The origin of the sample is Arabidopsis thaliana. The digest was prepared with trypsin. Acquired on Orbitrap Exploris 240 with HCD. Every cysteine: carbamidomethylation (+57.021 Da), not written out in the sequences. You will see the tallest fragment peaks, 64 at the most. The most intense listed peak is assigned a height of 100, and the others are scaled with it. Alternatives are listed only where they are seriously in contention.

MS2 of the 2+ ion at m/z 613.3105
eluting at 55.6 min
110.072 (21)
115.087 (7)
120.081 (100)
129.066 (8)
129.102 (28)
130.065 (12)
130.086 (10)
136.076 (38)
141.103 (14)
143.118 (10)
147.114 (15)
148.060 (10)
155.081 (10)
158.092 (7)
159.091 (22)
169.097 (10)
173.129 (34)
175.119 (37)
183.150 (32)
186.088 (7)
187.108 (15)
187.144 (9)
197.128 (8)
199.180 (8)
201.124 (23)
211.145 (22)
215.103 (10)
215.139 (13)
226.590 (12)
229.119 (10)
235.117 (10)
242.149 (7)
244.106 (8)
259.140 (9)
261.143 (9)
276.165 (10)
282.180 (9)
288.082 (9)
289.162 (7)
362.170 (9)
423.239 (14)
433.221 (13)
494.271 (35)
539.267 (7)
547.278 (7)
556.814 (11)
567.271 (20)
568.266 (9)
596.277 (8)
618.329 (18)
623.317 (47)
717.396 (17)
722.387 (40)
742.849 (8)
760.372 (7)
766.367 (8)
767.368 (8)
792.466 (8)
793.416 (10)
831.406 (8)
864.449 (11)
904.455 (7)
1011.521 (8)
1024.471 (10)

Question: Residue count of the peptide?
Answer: 11 residues long.

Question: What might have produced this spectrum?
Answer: DVFFVAVSGER
Estimated confidence: 90%

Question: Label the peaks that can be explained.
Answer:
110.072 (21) [n/a]
115.087 (7) [n/a]
120.081 (100) [immonium F]
129.066 (8) [n/a]
129.102 (28) [n/a]
130.065 (12) [n/a]
130.086 (10) [n/a]
136.076 (38) [n/a]
141.103 (14) [n/a]
143.118 (10) [n/a]
147.114 (15) [n/a]
148.060 (10) [n/a]
155.081 (10) [n/a]
158.092 (7) [y1-NH3]
159.091 (22) [n/a]
169.097 (10) [n/a]
173.129 (34) [n/a]
175.119 (37) [y1]
183.150 (32) [n/a]
186.088 (7) [n/a]
187.108 (15) [a2]
187.144 (9) [n/a]
197.128 (8) [n/a]
199.180 (8) [n/a]
201.124 (23) [n/a]
211.145 (22) [n/a]
215.103 (10) [b2]
215.139 (13) [n/a]
226.590 (12) [n/a]
229.119 (10) [n/a]
235.117 (10) [n/a]
242.149 (7) [n/a]
244.106 (8) [n/a]
259.140 (9) [n/a]
261.143 (9) [n/a]
276.165 (10) [n/a]
282.180 (9) [n/a]
288.082 (9) [n/a]
289.162 (7) [n/a]
362.170 (9) [b3]
423.239 (14) [n/a]
433.221 (13) [n/a]
494.271 (35) [n/a]
539.267 (7) [n/a]
547.278 (7) [y5]
556.814 (11) [n/a]
567.271 (20) [n/a]
568.266 (9) [n/a]
596.277 (8) [n/a]
618.329 (18) [y6]
623.317 (47) [n/a]
717.396 (17) [y7]
722.387 (40) [n/a]
742.849 (8) [n/a]
760.372 (7) [n/a]
766.367 (8) [n/a]
767.368 (8) [n/a]
792.466 (8) [n/a]
793.416 (10) [n/a]
831.406 (8) [n/a]
864.449 (11) [y8]
904.455 (7) [b9-H2O]
1011.521 (8) [y9]
1024.471 (10) [n/a]

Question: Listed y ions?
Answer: y1, y5, y6, y7, y8 and y9.

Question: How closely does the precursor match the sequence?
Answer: Since the calculated m/z is 613.3142, the error works out to -6.1 ppm.